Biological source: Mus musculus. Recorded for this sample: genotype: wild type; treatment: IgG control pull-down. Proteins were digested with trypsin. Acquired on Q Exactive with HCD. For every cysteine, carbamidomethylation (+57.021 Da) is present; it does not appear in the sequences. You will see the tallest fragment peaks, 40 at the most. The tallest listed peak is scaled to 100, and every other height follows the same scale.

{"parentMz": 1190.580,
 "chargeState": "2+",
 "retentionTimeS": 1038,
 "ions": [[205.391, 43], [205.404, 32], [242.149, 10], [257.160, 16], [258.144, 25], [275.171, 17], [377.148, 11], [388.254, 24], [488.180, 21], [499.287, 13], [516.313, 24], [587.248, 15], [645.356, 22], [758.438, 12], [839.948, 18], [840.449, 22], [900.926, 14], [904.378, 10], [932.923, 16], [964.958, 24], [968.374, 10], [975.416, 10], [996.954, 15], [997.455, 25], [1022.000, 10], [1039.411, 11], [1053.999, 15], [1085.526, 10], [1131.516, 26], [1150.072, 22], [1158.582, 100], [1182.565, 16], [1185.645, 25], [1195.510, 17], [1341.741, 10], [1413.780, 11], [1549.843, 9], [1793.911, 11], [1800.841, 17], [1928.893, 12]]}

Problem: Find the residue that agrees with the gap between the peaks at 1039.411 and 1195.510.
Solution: The separation is 156.099, consistent with arginine (R) at residue mass 156.101.

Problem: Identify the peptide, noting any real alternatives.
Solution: (pyro)-QTM(ox)QVDEHARPQTTLEQLQK
How sure: very strong, 99%
Other possibilities: none

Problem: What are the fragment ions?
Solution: y2 (275.171), y3 (388.254), y4 (516.313), y5 (645.356), y6 (758.438), y10 (1185.645), y11 (1341.741), y13 (1549.843), y14²⁺ (839.948), y15 (1793.911), b4 (488.180), b5 (587.248), b8 (968.374), b9 (1039.411), b10 (1195.510), b16²⁺ (932.923), b17²⁺ (996.954), y2-H2O (257.160), y2-NH3 (258.144), y4-NH3 (499.287), b8-CH4SO (904.378), b9-CH4SO (975.416), b10-CH4SO (1131.516), b16-CH4SO (1800.841), b17-CH4SO (1928.893), precursor-CH4SO²⁺ (1158.582), int. QL (242.149), int. TM(ox)Q (377.148), y14²⁺ isotope (840.449), b17²⁺ isotope (997.455)

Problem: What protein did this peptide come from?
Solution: 3-ketoacyl-CoA thiolase, mitochondrial (Acaa2, Q8BWT1), residues 215 to 234.

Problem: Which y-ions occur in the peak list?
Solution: y2, y3, y4, y5, y6, y10, y11, y13, y14 and y15.